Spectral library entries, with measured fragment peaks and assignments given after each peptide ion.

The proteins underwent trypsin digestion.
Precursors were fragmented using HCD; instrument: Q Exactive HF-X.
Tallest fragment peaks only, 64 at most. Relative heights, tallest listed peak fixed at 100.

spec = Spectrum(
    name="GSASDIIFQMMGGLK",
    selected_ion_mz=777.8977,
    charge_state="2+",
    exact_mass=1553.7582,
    msms=[(120.083,7.3,"imm F"),(129.104,10.7,"y1-H2O"),(133.088,16.2),(136.078,69.1),(143.120,8.4),(147.115,9.8,"y1"),(171.115,7.8),(183.151,16.3),(193.068,6.3),(197.131,9.1),(198.090,19.2,"b3-H2O"),(211.147,15.3),(228.138,13.0,"internal-GGL"),(229.120,6.5),(235.147,100.0),(263.110,9.1),(263.142,42.0),(268.169,6.1),(274.107,6.2,"internal-ASD"),(275.211,5.7),(286.144,19.1),(300.159,17.9),(300.946,8.8),(307.137,9.0),(343.166,11.5),(351.163,7.5),(357.182,7.6),(371.240,8.2),(374.245,14.8,"y4"),(382.141,7.9),(395.190,8.4),(399.232,6.8),(400.151,17.6,"b5-H2O"),(418.162,11.2,"b5"),(428.259,7.2),(439.216,8.9),(456.254,10.2),(503.252,8.3,"a6"),(505.288,12.4,"y5"),(513.235,13.7,"b6-H2O"),(531.247,14.9,"b6"),(541.344,5.9),(631.388,6.4),(636.329,16.7,"y6"),(644.333,5.6,"b7"),(747.367,5.9,"y7-NH3"),(749.441,12.5),(749.941,23.8),(764.391,13.2,"y7"),(911.459,60.2,"y8"),(1024.545,52.1,"y9"),(1074.603,13.0),(1086.638,31.0),(1137.624,16.3,"y10"),(1157.668,11.1),(1174.649,10.1),(1175.647,15.1),(1252.656,11.3,"y11"),(1287.744,7.4),(1288.743,10.4),(1289.728,9.3),(1339.681,6.5,"y12"),(1497.886,11.9),(1498.877,30.8)]
)
Certainty: 99%

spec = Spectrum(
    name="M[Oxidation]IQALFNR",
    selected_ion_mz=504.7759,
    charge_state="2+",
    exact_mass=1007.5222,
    msms=[(101.073,5.6,"imm Q"),(102.057,5.3),(110.073,20.8),(120.083,37.5,"imm F"),(129.104,10.1),(136.077,13.8),(141.068,13.1),(158.095,10.0,"y1-NH3"),(159.078,10.2),(166.089,33.8),(169.136,24.8),(170.062,7.6),(173.094,11.9),(175.121,64.3,"y1"),(187.074,12.8),(190.064,6.1),(197.131,7.2,"b2-CH4SO"),(201.090,25.1),(215.142,8.8),(217.073,8.1),(221.131,6.9),(233.135,62.5,"a2"),(235.086,100.0),(237.124,7.2),(246.159,40.3),(261.130,9.6,"b2"),(271.180,15.2),(288.207,15.7),(289.166,5.4,"y2"),(292.108,26.8),(299.163,19.5),(314.176,15.9),(348.699,5.6),(349.130,16.3),(361.187,5.5),(389.190,8.4,"b3"),(401.293,9.7),(405.242,6.0),(436.240,22.0,"y3"),(460.260,10.6,"internal-QALF"),(464.159,54.0),(472.776,5.6,"parent-CH4SO^2"),(497.255,22.7),(548.363,48.9),(549.321,14.0,"y4"),(550.312,9.6),(583.230,13.2),(597.318,32.1),(611.228,38.9),(620.359,28.2,"y5"),(663.394,9.7),(696.328,5.3),(696.417,9.2),(720.413,20.9),(724.314,24.1),(731.396,11.2,"y6-NH3"),(748.419,46.5,"y6"),(764.402,5.4),(766.383,6.5),(773.377,5.3),(777.436,77.7),(809.481,7.5),(837.394,5.2),(871.488,12.5)]
)
Certainty: 99%

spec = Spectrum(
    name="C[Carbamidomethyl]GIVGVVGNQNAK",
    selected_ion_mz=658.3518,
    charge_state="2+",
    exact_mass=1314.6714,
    msms=[(110.073,2.7),(120.083,1.7),(127.052,6.8),(129.104,4.0,"y1-H2O"),(133.045,5.5,"a1"),(136.078,2.2),(147.115,5.1,"y1"),(175.121,5.3),(185.167,5.1,"internal-IV-CO"),(190.067,3.5,"a2"),(213.163,3.3,"internal-IV"),(216.101,2.1),(218.062,48.1,"b2"),(218.152,1.9,"y2"),(256.168,2.1,"internal-VGV"),(260.200,10.1),(270.184,2.4,"internal-GIV"),(285.140,1.9),(300.160,12.0),(303.152,30.0,"a3"),(308.128,4.8),(314.120,1.9),(317.134,1.8),(331.114,1.7),(331.147,100.0,"b3"),(332.197,5.8,"y3"),(336.122,1.7),(359.269,5.6),(371.234,7.8),(374.155,2.6),(385.195,4.4),(388.169,2.0),(399.229,22.4),(402.222,5.8,"a4"),(430.217,8.5,"b4"),(443.232,2.4,"y4-NH3"),(458.314,5.0),(459.244,6.0,"a5"),(460.255,3.6,"y4"),(473.224,1.8),(474.298,4.1),(484.265,1.9),(484.321,2.0),(487.239,6.3,"b5"),(512.315,4.6),(541.289,1.8),(558.315,5.2,"a6"),(574.302,3.7,"y5"),(586.309,4.9,"b6"),(614.297,2.8,"y6-NH3"),(631.324,26.9,"y6"),(649.353,1.8),(713.366,2.4,"y7-NH3"),(730.393,31.7,"y7"),(829.463,9.8,"y8"),(833.402,2.6),(869.461,3.6,"y9-NH3"),(886.485,56.1,"y9"),(968.528,2.6,"y10-NH3"),(980.471,2.6),(985.555,36.4,"y10"),(1019.551,3.2),(1098.640,2.6,"y11"),(1105.564,2.4)]
)
Certainty: 99%

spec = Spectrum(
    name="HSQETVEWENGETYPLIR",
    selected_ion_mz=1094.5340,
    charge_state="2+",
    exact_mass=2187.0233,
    msms=[(110.073,54.7,"imm H"),(120.083,5.7),(121.611,10.2),(121.667,13.7),(121.722,6.7),(175.121,32.4,"y1"),(216.102,5.4,"internal-SQ"),(225.101,63.3,"b2"),(227.178,9.4,"internal-LI"),(245.080,5.6),(296.202,15.4),(300.944,8.0),(304.165,10.9),(305.139,12.6),(309.185,17.0),(314.212,11.5),(317.141,5.6),(335.151,9.4,"b3-H2O"),(353.160,15.2,"b3"),(454.211,5.9,"a4"),(466.273,7.3),(481.319,8.1,"y4-NH3"),(482.205,32.1,"b4"),(498.347,52.8,"y4"),(565.243,15.4,"b5-H2O"),(583.255,21.3,"b5"),(653.293,6.2),(654.328,7.9,"a6"),(661.412,14.0,"y5"),(664.314,25.5,"b6-H2O"),(682.324,26.1,"b6"),(762.462,17.2,"y6"),(793.353,7.2,"b7-H2O"),(811.366,36.6,"b7"),(880.468,8.6),(948.532,16.4,"y8"),(951.430,15.5),(952.417,13.0),(997.455,13.8,"b8"),(1006.489,11.6),(1038.469,13.8),(1039.449,8.2),(1062.568,30.6,"y9"),(1076.527,7.9),(1077.018,13.7),(1085.532,60.1,"parent-H2O^2"),(1086.028,100.0,"parent-NH3^2"),(1109.498,13.8),(1110.488,12.3),(1126.497,15.1,"b9"),(1171.573,30.4),(1191.615,31.4,"y10"),(1240.544,5.8,"b10"),(1272.619,8.2),(1359.654,16.1),(1377.693,48.9,"y11"),(1506.741,37.7,"y12"),(1508.722,9.7),(1605.806,16.8,"y13"),(1690.735,7.2,"b14"),(1706.864,13.5,"y14"),(1835.921,6.9,"y15"),(1836.901,7.9),(1963.967,8.2,"y16")]
)
Certainty: 99%

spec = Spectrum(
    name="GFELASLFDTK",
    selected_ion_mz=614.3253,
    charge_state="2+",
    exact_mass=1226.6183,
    msms=[(102.057,7.2,"imm E"),(120.083,37.5,"imm F"),(129.104,2.9,"y1-H2O"),(130.052,1.5),(130.088,1.5,"y1-NH3"),(147.115,4.7,"y1"),(173.131,3.7,"internal-SL-CO"),(177.105,100.0,"a2"),(187.074,3.1),(197.131,4.0),(201.126,4.5,"internal-SL"),(205.100,65.6,"b2"),(215.142,8.6,"internal-EL-CO"),(216.640,1.5),(221.131,2.4),(225.127,1.4,"internal-EL-H2O"),(230.153,3.1,"y2-H2O"),(243.138,7.4,"internal-EL"),(248.164,25.0,"y2"),(249.127,2.2,"internal-FE-CO"),(254.153,5.6,"internal-LAS-H2O"),(272.164,2.3,"internal-LAS"),(277.122,4.8,"internal-FE"),(296.164,2.7),(300.918,2.8),(306.147,1.6,"a3"),(334.144,31.8,"b3"),(345.183,2.3,"y3-H2O"),(355.202,1.5),(360.160,2.8),(363.192,13.6,"y3"),(365.188,6.9),(383.197,6.8),(390.210,1.8,"internal-FEL"),(401.221,1.5),(405.182,3.2),(419.234,3.0,"a4"),(419.522,1.9),(447.230,4.2,"b4"),(463.226,1.9,"internal-SLFD"),(473.247,2.3),(490.272,2.0),(492.252,2.5,"y4-H2O"),(510.262,21.0,"y4"),(516.252,2.1),(534.265,2.2),(564.272,1.6),(605.319,2.1,"parent-H2O^2"),(623.348,11.0,"y5"),(628.325,5.7),(631.332,2.2),(635.312,1.4),(692.370,2.5,"y6-H2O"),(710.381,34.8,"y6"),(741.406,3.0),(763.405,4.4,"y7-H2O"),(781.419,50.1,"y7"),(876.489,2.5,"y8-H2O"),(888.482,2.4),(889.489,2.4),(894.504,30.2,"y8"),(1005.543,4.8,"y9-H2O"),(1019.522,1.8),(1023.549,15.9,"y9")]
)
Certainty: 99%